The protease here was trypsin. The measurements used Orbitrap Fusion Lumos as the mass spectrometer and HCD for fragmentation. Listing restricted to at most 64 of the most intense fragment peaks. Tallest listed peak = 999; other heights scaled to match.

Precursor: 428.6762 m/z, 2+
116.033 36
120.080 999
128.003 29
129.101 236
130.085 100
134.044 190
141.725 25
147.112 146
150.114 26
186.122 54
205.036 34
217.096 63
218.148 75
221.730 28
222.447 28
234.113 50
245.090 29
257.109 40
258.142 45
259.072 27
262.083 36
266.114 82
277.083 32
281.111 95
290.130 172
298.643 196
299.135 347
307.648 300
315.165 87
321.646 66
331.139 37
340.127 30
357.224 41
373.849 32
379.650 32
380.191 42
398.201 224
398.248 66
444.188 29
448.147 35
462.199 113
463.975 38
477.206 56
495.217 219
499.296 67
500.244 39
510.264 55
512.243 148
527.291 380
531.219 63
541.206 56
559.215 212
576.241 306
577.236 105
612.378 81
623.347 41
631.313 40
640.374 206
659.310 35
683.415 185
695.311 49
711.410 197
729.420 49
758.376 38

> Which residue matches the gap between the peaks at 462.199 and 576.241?
The step is 114.042; asparagine (N) has residue mass 114.043 and matches it.

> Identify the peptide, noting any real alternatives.
KGEM(ox)NFD
Confidence in the match: very strong, 98%
Lower-ranked matches: none close

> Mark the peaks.
116.033,y1-H2O
120.080,imm(F)
134.044,y1
186.122,b2
281.111,y2
315.165,b3
398.201,b4-CH4SO
444.188,b4-H2O
448.147,int GEM(ox)N
462.199,b4
512.243,b5-CH4SO
559.215,b5-NH3
576.241,b5
659.310,b6-CH4SO